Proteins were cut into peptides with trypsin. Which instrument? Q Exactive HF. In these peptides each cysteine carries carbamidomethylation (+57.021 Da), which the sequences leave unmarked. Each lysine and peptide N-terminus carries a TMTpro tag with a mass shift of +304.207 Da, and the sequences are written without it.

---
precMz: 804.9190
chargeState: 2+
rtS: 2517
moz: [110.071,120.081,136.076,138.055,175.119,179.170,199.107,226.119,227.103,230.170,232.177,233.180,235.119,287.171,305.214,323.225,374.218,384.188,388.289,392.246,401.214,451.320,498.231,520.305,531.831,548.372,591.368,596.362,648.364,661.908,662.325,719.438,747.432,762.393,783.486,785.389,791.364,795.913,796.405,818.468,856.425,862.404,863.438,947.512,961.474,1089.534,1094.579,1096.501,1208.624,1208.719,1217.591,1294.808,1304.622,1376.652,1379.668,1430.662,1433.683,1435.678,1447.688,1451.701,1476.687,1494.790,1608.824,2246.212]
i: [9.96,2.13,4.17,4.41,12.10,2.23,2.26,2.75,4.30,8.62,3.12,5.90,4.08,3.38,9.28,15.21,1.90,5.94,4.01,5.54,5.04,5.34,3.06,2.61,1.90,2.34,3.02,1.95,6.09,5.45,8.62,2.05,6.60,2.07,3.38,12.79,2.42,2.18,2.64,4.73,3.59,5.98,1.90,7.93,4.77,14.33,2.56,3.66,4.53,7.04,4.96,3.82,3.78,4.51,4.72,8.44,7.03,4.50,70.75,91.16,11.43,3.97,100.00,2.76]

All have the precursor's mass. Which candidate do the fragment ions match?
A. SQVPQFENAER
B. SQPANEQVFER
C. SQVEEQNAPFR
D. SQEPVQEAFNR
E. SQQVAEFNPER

It is E, SQQVAEFNPER. Compare the matched b and y ions: 5 for A, 5 for B, 5 for C, 6 for D and 16 for E.

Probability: 0.99
Fragment matches: {"precursor": 1608.824, "y9": 1089.534, "y1": 175.119, "cleaved tag": 305.214, "y5": 662.325, "b6": 947.512, "b4": 747.432, "b3": 648.364, "y7": 862.404, "y3-NH3": 384.188, "b1": 392.246, "y3": 401.214, "y10": 1217.591, "y8": 961.474, "b5": 818.468, "b8": 1208.624, "y4-NH3": 498.231, "precursor-NH3++": 796.405, "b2": 520.305, "b7": 1094.579, "y6": 791.364, "precursor-H2O++": 795.913, "imm F": 120.081, "a4": 719.438}